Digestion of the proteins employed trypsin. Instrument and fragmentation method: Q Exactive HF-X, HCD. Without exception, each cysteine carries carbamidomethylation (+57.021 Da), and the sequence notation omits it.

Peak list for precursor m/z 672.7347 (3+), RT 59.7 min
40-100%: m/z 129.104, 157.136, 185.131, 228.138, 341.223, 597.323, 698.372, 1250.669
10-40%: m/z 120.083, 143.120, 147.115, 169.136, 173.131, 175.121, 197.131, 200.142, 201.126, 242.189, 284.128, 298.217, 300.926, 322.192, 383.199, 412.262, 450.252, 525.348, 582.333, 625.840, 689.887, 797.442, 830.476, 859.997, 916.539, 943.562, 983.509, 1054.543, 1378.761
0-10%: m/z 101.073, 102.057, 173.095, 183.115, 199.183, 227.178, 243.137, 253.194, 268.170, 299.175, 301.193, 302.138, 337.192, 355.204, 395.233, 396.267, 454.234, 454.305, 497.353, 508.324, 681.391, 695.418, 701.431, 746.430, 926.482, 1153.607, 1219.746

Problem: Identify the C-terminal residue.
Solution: The residue is arginine (R).

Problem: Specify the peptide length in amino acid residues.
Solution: A total of 18 residues.

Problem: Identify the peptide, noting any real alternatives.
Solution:
  AIINLIKPVAGEVTFQFR [firm, 99%]

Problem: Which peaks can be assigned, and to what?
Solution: y1 +R at 175.121, y2 +F at 322.192, y3 +Q at 450.252, y4 +F at 597.323, y5 +T at 698.372, y6 +V at 797.442, y7 +E at 926.482, y8 +G at 983.509, y9 +A at 1054.543, y10 +V at 1153.607, y11 +P at 1250.669, y11++ at 625.840, y12 +K at 1378.761, y12++ at 689.887, y13++ +I at 746.430, y15++ +NL at 859.997, y16++ +I at 916.539, b2 +AI at 185.131, b3 +I at 298.217, b4 +N at 412.262, b5 +L at 525.348, b4-NH3 at 395.233, b5-NH3 at 508.324, b14-H2O++ at 701.431, a2 at 157.136, a5 at 497.353, internal PV-CO at 169.136, internal VT-CO at 173.131, internal VT-H2O at 183.115, internal PV at 197.131, internal II-CO at 199.183, internal IN-CO at 200.142, internal VT at 201.126, internal II at 227.178, internal IN at 228.138, internal IK at 242.189, internal PVA at 268.170, internal IIN at 341.223, internal KPVA at 396.267, internal PVAGE at 454.234, internal IINL at 454.305, imm. Q at 101.073, imm. E at 102.057, imm. F at 120.083

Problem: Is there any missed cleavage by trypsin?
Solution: Count: 0.